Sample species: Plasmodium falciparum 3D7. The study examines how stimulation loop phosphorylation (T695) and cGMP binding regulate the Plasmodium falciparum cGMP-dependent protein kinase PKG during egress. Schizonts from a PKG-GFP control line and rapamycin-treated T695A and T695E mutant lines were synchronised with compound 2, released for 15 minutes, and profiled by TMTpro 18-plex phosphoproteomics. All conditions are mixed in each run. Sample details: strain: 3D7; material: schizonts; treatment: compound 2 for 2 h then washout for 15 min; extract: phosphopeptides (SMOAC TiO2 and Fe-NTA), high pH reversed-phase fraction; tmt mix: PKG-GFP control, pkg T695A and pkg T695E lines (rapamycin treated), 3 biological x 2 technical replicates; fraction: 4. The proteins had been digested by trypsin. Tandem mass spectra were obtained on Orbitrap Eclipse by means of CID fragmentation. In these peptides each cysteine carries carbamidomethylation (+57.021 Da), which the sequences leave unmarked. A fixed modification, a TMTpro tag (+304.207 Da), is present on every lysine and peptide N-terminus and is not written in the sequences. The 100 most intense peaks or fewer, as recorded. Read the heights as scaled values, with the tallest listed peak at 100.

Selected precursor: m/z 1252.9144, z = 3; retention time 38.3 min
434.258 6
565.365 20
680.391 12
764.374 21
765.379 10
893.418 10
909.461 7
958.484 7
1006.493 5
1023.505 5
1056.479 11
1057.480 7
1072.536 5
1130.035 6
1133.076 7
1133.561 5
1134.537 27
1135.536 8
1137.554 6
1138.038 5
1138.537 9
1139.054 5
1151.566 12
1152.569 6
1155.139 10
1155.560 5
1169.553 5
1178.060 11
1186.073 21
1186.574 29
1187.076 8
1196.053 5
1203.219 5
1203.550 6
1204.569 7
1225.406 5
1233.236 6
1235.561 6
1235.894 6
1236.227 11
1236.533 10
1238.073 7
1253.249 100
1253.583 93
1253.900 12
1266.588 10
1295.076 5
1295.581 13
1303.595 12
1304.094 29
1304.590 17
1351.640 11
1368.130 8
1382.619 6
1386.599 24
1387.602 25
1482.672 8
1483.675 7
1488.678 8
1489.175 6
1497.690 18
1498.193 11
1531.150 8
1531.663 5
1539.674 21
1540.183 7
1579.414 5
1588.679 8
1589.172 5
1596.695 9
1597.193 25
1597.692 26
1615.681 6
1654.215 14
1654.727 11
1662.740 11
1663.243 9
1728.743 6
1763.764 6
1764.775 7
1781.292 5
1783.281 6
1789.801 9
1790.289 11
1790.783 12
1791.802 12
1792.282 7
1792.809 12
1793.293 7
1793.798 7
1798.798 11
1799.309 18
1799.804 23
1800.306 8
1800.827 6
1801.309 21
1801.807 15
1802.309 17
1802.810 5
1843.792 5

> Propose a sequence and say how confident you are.
1) EGSADEYSQDNNNNKTDDQNNDDNK (almost certain)

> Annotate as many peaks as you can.
1304.094,b(18)++ 13C
1186.574,y(15)++ 13C
1134.537,y(7)-NH3+
1597.692,b(23)++ 13C2
1597.193,b(23)++ 13C
1387.602,b(10)+ 13C
1386.599,b(10)+
764.374,b(5)+
1186.073,y(15)++
565.365,y(2)+
1304.590,b(18)++ 13C2
1295.581,b(18)-NH3++ 13C
1151.566,y(7)+
680.391,y(3)+
1303.595,b(18)++
1056.479,b(7)+
765.379,b(5)+ 13C
893.418,b(6)+
1266.588,y(8)+
1596.695,b(23)++
1138.537,b(15)++ 13C
1135.536,y(7)-NH3+ 13C
1488.678,y(20)-NH3++
1187.076,y(15)++ 13C2
1482.672,y(10)+
1057.480,b(7)+ 13C
909.461,y(5)+
1483.675,y(10)+ 13C
1728.743,b(13)+
434.258,b(1)+
1489.175,y(20)-NH3++ 13C
1152.569,y(7)+ 13C
1023.505,y(6)+
1133.561,y(7)-H2O+
1295.076,b(18)-NH3++
1138.038,b(15)++

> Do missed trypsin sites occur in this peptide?
Count: 1. Location: after K15.

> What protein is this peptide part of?
Rhoptry protein (PF3D7_1229300, Q8I5C6), residues 429 to 453.

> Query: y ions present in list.
y2, y3, y5, y6, y7, y8, y10 and y15.

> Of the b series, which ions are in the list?
b1, b5, b6, b7, b10, b13, b15, b18 and b23.